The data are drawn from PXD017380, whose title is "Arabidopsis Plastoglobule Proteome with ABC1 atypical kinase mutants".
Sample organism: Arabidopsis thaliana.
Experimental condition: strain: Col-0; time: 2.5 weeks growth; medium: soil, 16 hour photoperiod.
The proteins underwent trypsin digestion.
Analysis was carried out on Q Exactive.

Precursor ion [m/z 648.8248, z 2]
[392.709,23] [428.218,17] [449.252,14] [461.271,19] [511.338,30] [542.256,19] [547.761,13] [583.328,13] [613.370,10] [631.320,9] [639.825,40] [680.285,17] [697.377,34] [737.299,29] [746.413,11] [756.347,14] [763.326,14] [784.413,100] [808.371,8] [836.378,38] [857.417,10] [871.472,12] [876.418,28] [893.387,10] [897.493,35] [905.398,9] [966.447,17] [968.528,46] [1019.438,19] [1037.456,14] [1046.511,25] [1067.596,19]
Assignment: ALQDIDGVSNLK + an aluminium ion in place of three protons (+23.958 Da) (site open)
Match confidence: 0.90
Measured neutral mass: 1295.635 Da
Identified fragments: 461.27 = y4, 756.35 = y7, 428.22 = b4, 680.29 = b6, 737.30 = b7, 836.38 = b8, 1037.46 = b10, 966.45 = y9-H2O, 547.76 = y10-H2O++, 905.40 = b9-H2O, 1019.44 = b10-H2O, 639.83 = prec-H2O++